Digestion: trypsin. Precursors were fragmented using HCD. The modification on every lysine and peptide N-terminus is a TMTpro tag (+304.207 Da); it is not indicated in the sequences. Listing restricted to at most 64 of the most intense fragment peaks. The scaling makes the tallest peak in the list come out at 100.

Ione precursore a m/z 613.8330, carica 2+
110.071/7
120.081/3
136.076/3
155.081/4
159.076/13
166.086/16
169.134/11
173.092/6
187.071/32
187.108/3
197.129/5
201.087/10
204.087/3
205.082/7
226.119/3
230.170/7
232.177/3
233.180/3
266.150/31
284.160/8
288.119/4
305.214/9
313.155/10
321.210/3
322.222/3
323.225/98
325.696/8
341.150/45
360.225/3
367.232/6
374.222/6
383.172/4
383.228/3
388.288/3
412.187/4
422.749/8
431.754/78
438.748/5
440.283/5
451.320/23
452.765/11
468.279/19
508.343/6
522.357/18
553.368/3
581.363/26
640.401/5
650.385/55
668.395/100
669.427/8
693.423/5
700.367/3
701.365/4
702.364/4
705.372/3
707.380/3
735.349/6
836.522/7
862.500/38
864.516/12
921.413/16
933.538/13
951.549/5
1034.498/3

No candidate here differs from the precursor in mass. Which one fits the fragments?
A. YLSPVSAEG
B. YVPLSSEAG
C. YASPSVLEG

The answer is A, YLSPVSAEG. Matched fragment ions of the b and y series: 6 for A, 3 for B and 2 for C.

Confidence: firm
Assigned peaks: immonium Y (136.08), y(2)-H2O (187.07), y(2) (205.08), internal SPV-H2O (266.15), internal SPV (284.16), internal SAE (288.12), whole tag (305.21), a(1) (440.28), b(1) (468.28), a(2) (553.37), b(2) (581.36), a(3) (640.40), b(3)-H2O (650.39), b(3) (668.40), a(5) (836.52), b(5) (864.52), b(6)-H2O (933.54), b(6) (951.55)